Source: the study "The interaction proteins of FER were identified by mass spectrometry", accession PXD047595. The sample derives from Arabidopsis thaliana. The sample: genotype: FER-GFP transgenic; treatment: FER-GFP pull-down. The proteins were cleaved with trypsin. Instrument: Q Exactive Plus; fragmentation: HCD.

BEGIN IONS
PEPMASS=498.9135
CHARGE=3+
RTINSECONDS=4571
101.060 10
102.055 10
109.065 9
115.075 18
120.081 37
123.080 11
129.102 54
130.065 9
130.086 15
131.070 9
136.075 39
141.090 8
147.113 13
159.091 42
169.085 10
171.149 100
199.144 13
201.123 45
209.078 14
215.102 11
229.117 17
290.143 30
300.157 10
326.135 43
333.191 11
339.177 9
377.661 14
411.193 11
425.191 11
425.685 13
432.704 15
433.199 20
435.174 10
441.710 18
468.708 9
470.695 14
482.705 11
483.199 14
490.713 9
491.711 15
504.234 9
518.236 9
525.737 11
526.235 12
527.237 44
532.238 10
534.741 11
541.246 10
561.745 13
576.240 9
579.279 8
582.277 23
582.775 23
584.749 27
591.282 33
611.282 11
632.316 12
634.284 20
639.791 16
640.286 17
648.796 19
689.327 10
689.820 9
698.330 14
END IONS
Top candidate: VVDLADIVANNWK, carrying a calcium ion in place of two protons (+37.947 Da) at an undetermined site 90%
Precursor neutral mass: 1493.719 Da
Assignments:
171.149 a2
129.102 y1-H2O
159.091 immonium W
591.282 y10²⁺
582.775 y10-NH3²⁺
582.277 y10-H2O²⁺
648.796 y11²⁺
640.286 y11-NH3²⁺
639.791 y11-H2O²⁺
130.086 y1-NH3
698.330 y12²⁺
199.144 b2
147.113 y1
526.235 y9-H2O²⁺ iso1
632.316 y5
534.741 y9²⁺
525.737 y9-H2O²⁺
333.191 y2
689.327 y12-H2O²⁺
490.713 y8-NH3²⁺
689.820 y12-NH3²⁺